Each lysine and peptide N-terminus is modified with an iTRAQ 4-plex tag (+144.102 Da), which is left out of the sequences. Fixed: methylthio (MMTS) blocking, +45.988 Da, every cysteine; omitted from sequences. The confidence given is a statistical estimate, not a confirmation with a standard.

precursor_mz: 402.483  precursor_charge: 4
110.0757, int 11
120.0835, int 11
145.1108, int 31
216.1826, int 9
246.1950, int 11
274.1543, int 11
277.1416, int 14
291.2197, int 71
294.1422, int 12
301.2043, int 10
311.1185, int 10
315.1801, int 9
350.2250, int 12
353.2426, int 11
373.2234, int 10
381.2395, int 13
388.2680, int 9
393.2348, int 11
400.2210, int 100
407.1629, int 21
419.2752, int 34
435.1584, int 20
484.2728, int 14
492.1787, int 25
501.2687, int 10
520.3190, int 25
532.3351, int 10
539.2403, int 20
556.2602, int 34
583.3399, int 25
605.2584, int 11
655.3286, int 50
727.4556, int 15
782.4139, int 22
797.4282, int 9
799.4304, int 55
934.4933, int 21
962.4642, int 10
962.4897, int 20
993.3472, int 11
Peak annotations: {"120.08": "immonium F", "145.11": "cleaved tag", "216.18": "a1+", "291.22": "y1+", "353.24": "a2+", "381.24": "b2+", "400.22": "b5++", "419.28": "y2+", "520.32": "b3-NH3+", "556.26": "internal HRFD", "782.41": "b5-NH3+", "799.43": "b5+", "962.49": "b6+"}
Plausible peptides:
* VHRFDYILQK - 99%
Explained intensity: 52%
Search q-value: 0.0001
Precursor neutral mass: 1605.903 Da
Order not shown by the fragments: V1-H2, R3-D5

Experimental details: Origin (species): Acidithiobacillus ferrooxidans ATCC 53993. Recorded for this sample: strain: ATCC 53993; material: cells; itraq mix: control (114), adapted to 100 mM CdSO4 (115), 60 min shock in 75 mM CdSO4 (116). The enzyme used for digestion was trypsin. The instrument used was TripleTOF 5600.